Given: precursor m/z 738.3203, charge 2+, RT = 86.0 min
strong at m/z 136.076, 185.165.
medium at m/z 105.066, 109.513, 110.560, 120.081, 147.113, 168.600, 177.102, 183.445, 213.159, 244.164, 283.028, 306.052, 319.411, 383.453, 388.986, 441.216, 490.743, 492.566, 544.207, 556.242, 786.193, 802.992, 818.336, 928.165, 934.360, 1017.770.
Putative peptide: LVDSENFDDYMK, probability 0.90
Modifications: none | Elemental formula: C64H94N14O24S | Theoretical neutral mass: 1474.6286 Da | Bond coverage: 5 of 11 | Source protein: Cellular retinoic acid-binding protein 1 (FABP7, A0A671X6P2) | Residues: 11-22 | Taxon: Sparus aurata | Observed mass: 1474.626 Da | Order not fixed by the main ion series: L1-V2, D3-N6, F7-D8, Y10-M11
Annotated peaks: {"F immonium": 120.081, "Y immonium": 136.076, "y1": 147.113, "a2": 185.165, "b2": 213.159, "y3": 441.216, "y4": 556.242, "y6": 818.336}

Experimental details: Species sampled: Sparus aurata. Conditions of this sample: material: liver; trial: hypoxia; time: 48 h. enzyme=trypsin. Measured on Q Exactive.